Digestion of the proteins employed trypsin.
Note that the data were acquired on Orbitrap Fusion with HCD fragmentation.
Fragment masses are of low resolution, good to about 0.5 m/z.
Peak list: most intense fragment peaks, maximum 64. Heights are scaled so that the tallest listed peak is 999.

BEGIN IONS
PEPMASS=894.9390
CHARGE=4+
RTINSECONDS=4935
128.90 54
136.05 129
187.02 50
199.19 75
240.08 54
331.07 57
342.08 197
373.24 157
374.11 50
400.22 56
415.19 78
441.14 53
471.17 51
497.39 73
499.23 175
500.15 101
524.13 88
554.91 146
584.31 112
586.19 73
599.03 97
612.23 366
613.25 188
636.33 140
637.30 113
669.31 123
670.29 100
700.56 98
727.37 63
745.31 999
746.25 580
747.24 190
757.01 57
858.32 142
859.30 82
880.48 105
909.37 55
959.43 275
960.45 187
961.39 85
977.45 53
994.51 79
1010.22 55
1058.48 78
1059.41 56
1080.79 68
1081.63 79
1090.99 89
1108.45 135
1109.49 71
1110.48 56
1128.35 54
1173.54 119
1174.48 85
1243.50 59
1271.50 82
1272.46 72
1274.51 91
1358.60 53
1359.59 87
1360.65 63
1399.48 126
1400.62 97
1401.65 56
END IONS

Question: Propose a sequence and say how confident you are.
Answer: RGWVLGPNNNYSFSSQQQNPEDVTIPSTELAK
Estimated probability: 99%

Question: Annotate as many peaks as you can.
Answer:
- y3, 331.07
- y7, 745.31
- y7(2+), 373.24
- y8, 858.32
- y9, 959.43
- y10, 1058.48
- y11, 1173.54
- y13(2+), 700.56
- b3, 400.22
- b4, 499.23
- b5, 612.23
- b6, 669.31
- b8, 880.48
- b9, 994.51
- b10, 1108.45
- b10(2+), 554.91
- b11, 1271.50
- b11(2+), 636.33
- b12, 1358.60
- y7-18, 727.37
- b9-17, 977.45
- a5, 584.31
- a11, 1243.50
- Y immonium, 136.05
- b5 M+1, 613.25
- y7 M+1, 746.25
- y8 M+1, 859.30
- y9 M+1, 960.45
- y10 M+1, 1059.41
- b10 M+1, 1109.49
- y11 M+1, 1174.48
- b11 M+1, 1272.46